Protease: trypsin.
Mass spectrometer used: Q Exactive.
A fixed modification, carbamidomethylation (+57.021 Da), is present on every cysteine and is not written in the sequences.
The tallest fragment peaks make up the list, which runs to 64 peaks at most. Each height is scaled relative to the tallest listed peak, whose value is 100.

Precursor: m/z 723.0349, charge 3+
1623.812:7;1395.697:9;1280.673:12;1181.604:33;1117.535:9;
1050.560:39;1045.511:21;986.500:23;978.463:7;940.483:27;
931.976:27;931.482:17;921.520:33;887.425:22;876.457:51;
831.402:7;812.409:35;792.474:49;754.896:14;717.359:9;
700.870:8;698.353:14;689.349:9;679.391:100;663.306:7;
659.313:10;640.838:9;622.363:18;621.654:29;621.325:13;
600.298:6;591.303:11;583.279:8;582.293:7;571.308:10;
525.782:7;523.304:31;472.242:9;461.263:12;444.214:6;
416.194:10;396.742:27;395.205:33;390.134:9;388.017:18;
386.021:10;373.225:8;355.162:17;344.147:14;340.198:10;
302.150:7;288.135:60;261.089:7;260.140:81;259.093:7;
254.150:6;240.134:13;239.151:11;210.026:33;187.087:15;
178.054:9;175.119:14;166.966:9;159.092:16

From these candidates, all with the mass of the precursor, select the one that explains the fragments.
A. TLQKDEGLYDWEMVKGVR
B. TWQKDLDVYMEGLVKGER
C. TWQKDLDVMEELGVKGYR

The answer is C.

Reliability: 99%
Labelled peaks: 159.09 = imm W, 175.12 = y(1), 259.09 = internal EE, 260.14 = a(2), 261.09 = internal ME, 288.14 = b(2), 340.20 = y(6)^2+, 344.15 = internal DLD, 390.13 = internal MEE, 395.21 = y(3), 396.74 = y(7)^2+, 416.19 = b(3), 444.21 = b(7)^2+, 461.26 = y(8)^2+, 472.24 = internal KDLD, 523.30 = y(4), 525.78 = y(9)^2+, 582.29 = y(10)-18^2+, 591.30 = y(10)^2+, 622.36 = y(5), 640.84 = y(11)^2+, 659.31 = b(5), 679.39 = y(6), 689.35 = y(12)-18^2+, 698.35 = y(12)^2+, 717.36 = precursor-17^3+, 754.90 = y(13)^2+, 792.47 = y(7), 812.41 = y(14)^2+, 876.46 = y(15)^2+, 887.43 = b(7), 921.52 = y(8), 931.48 = y(16)-18^2+, 931.98 = y(16)-17^2+, 940.48 = y(16)^2+, 986.50 = b(8), 1050.56 = y(9), 1117.54 = b(9), 1181.60 = y(10), 1280.67 = y(11), 1395.70 = y(12), 1623.81 = y(14)